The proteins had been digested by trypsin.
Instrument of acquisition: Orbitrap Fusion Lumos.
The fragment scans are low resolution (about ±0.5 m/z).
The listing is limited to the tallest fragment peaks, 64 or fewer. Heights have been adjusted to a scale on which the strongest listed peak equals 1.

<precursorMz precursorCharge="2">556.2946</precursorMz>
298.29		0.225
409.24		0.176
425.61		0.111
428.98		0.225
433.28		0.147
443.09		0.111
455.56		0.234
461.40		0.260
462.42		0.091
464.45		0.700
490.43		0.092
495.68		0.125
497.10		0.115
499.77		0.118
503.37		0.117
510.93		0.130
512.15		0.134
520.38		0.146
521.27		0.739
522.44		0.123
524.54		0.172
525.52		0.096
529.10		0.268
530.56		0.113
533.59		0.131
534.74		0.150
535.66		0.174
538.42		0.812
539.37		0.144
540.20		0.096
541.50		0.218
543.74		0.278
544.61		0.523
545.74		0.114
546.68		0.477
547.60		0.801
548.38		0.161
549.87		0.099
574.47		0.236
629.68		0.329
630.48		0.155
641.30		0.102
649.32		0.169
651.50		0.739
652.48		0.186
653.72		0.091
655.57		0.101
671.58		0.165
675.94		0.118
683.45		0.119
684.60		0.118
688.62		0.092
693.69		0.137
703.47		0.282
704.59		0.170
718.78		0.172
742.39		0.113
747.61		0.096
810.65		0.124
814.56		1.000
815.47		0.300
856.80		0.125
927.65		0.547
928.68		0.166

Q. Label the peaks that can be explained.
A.
409.24  y3 +SM[Oxidation]R
538.42  y4 +E
651.50  y5 +L
814.56  y6 +Y
927.65  y7 +L
464.45  y7 2+
298.29  b3 +ALL
461.40  b4 +Y
574.47  b5 +L
703.47  b6 +E
521.27  y8 2+ or y4-NH3
547.60  prec-H2O 2+
462.42  b4 isotope
539.37  y4 isotope
652.48  y5 isotope
704.59  b6 isotope
815.47  y6 isotope
928.68  y7 isotope

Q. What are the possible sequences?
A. ALLYLESM[Oxidation]R
Match confidence: near certain, 99%

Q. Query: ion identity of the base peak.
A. m/z 814.56 is due to y6, that is, the last 6 residues (YLESMR), charge 1+.

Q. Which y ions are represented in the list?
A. y3, y4, y5, y6 and y7.

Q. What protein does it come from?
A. Beta-galactosidase (SELMODRAFT_187747, D8TER1), residues 487 to 495.

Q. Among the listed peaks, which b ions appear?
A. b3, b4, b5 and b6.